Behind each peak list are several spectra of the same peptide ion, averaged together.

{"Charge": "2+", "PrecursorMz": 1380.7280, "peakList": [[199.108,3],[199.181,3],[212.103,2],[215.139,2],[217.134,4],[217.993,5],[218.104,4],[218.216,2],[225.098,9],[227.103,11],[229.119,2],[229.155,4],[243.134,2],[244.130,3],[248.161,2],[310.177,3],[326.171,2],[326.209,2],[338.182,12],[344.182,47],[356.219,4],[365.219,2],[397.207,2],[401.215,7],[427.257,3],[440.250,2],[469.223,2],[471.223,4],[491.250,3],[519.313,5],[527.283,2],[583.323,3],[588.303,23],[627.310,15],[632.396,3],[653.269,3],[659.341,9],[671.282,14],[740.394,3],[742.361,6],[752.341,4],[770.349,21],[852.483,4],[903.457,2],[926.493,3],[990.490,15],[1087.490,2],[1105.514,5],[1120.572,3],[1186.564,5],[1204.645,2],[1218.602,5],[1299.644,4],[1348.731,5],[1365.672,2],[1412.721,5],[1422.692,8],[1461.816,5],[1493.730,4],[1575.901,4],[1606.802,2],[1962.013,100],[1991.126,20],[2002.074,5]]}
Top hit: SHLMSDVPYGVLLSGGLDSSIISAITK
Confidence: 99%
Next best: none found
Chemical formula: C122H202N30O40S; Intensity explained: 23%; Protein: Asparagine synthetase B [glutamine-hydrolyzing] (asnB, P22106); Position in protein: 222-248; Residues whose order the peaks leave open: S1-H2, S5-D6, P8-G10, S14-I21, S23-I25, T26-K27
Assignments: 225.10 (b2) | 248.16 (y2) | 338.18 (b3) | 469.22 (b4) | 519.31 (y5) | 632.40 (y6) | 653.27 (b6-H2O) | 671.28 (b6) | 742.36 (a7) | 752.34 (b7-H2O) | 770.35 (b7) | 1087.49 (b10) | 1186.56 (b11) | 1299.64 (b12) | 1348.73 (y14) | 1412.72 (b13) | 1461.82 (y15)

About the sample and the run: The material is from Escherichia coli. Fragmentation | HCD.